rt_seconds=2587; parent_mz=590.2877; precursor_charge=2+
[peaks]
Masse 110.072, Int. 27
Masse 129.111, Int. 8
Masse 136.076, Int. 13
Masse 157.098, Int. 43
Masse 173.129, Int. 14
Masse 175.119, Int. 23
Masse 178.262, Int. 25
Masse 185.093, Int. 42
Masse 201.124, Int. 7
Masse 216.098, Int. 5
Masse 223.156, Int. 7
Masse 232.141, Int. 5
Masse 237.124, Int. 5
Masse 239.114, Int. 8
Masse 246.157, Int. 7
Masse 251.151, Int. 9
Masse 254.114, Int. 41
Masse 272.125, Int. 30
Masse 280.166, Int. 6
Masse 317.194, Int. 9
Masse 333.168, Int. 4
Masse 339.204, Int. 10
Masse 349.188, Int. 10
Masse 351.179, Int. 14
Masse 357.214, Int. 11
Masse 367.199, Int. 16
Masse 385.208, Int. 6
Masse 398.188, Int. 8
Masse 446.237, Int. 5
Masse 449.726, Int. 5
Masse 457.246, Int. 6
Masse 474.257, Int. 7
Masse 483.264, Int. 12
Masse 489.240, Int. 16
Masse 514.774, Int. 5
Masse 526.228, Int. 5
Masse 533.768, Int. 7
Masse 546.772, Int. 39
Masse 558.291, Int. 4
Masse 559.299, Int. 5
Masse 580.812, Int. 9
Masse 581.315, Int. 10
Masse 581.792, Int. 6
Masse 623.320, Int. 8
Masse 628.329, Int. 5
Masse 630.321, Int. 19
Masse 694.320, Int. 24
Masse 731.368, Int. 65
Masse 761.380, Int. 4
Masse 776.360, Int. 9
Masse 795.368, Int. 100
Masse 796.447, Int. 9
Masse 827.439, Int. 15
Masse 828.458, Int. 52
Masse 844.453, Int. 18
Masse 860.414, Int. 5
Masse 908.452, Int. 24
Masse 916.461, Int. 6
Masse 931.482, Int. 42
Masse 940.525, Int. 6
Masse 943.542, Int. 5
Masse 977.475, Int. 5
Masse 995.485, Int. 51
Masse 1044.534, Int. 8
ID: SPSITM(+15.99)TEAAR (99%)
Modified residues: oxidation on M6
Monoisotopic mass: 1178.5601 Da
Precursor mass error: +0.6 ppm
Intensity explained: 65%
Bond coverage: 9 of 10
Peak identities:
m/z 795.368: y(7)
m/z 731.368: y(7)-64
m/z 995.485: y(9)
m/z 157.098: a(2)
m/z 185.093: b(2)
m/z 931.482: y(9)-64
m/z 254.114: b(3)-18
m/z 546.772: y(10)^2
m/z 272.125: b(3)
m/z 908.452: y(8)
m/z 694.320: y(6)
m/z 175.119: y(1)
m/z 630.321: y(6)-64
m/z 844.453: y(8)-64
m/z 367.199: b(4)-18
m/z 489.240: y(9)-18^2
m/z 173.129: SI-28 internal
m/z 357.214: a(4)
m/z 317.194: y(3)
m/z 398.188: y(7)^2
m/z 201.124: SI internal
m/z 246.157: y(2)
m/z 385.208: b(4)
m/z 446.237: y(4)
m/z 514.774: y(10)-64^2
m/z 977.475: y(9)-18
m/z 558.291: parent-64^2

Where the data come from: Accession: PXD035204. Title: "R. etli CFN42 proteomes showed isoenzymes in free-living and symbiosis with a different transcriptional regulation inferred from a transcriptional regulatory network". Sample species: Rhizobium etli CFN 42. Sample conditions: strain: CFN42; material: free-living cells; setting: free-living culture; time: 6 h growth; medium: minimal medium with ammonium chloride and succinate. The proteins underwent trypsin digestion. The peptide ions were fragmented by HCD; the mass spectrometer was LTQ.